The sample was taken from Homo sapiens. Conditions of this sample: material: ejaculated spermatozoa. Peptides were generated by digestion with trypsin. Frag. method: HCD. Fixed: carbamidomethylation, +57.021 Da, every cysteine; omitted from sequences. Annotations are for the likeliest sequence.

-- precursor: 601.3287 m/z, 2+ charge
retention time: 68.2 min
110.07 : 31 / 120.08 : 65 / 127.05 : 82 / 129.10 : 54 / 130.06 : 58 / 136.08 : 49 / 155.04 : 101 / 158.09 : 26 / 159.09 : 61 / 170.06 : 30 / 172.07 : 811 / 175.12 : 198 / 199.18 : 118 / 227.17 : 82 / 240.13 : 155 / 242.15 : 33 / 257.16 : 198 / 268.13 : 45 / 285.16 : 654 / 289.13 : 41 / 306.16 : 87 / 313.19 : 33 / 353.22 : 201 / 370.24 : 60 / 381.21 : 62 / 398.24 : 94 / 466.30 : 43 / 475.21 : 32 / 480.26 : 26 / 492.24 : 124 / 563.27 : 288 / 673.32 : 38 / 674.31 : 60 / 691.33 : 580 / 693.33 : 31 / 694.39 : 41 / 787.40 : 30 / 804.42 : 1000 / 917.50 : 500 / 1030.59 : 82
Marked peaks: y1 175.12, y2 306.16, y3 492.24, y4 563.27, y5 691.33, y6 804.42, y7 917.50, y8 1030.59, b2 172.07, b3 285.16, b4 398.24, y1-NH3 158.09, y2-NH3 289.13, y3-NH3 475.21, y5-NH3 674.31, b2-NH3 155.04, b3-NH3 268.13, b4-NH3 381.21, a3 257.16, a4 370.24, internal LL-CO 199.18, internal LL 227.17, internal LQ 242.15, internal LQA 313.19, imm W 159.09
Candidate: GNLLLQAWMR, 99%
Elemental formula: C54H88N16O13S
Calculated mass: 1200.6437 Da
Error: -0.7 ppm
Share of listed intensity explained: 85%
Taxon: Homo sapiens